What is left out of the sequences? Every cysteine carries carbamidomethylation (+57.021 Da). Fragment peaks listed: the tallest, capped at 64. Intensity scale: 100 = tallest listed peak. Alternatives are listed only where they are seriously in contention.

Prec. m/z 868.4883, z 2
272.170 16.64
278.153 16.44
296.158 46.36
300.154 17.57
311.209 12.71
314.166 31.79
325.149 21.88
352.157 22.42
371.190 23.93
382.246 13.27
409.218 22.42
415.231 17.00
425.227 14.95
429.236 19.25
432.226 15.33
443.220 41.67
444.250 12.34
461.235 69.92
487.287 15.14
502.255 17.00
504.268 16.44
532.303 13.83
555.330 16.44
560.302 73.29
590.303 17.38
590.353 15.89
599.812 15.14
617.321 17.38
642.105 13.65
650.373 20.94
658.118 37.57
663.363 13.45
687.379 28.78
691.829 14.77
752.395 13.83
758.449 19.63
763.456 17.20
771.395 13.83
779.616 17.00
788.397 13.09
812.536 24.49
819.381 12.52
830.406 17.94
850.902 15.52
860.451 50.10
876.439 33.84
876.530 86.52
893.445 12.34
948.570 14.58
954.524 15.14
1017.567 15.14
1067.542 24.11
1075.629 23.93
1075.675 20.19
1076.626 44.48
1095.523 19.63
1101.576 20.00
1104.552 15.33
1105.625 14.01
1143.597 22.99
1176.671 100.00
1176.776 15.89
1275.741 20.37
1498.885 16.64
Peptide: [Formyl]-LATFVTQALIQLYAR (fairly confident, 90%)
Modifications: formylation on the N-terminus
Calculated mass: 1734.9669 Da
Precursor error: -2.8 ppm
Bond coverage: 8 of 14
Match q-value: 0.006
Stretches of unproven order: L1-T3, Q7-A8, Q11-L12, Y13-R15
Peak assignments:
mz,ion
296.16,b3-H2O
314.17,b3
409.22,y3
461.24,b4
560.30,b5
650.37,y5
763.46,y6
771.40,b7-H2O
860.45,b8
876.53,y7
1075.63,y9
1176.67,y10
1275.74,y11

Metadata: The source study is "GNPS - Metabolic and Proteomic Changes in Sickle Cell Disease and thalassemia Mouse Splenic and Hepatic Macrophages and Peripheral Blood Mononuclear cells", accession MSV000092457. The sample was taken from Mus musculus. Conditions of this sample: material: spleen macrophages; health: beta-thalassemia; genotype: Hbbth3/+ (heterozygous beta1/beta2 globin deletion). The digesting enzyme was trypsin. The mass spectrometer was timsTOF Pro 2.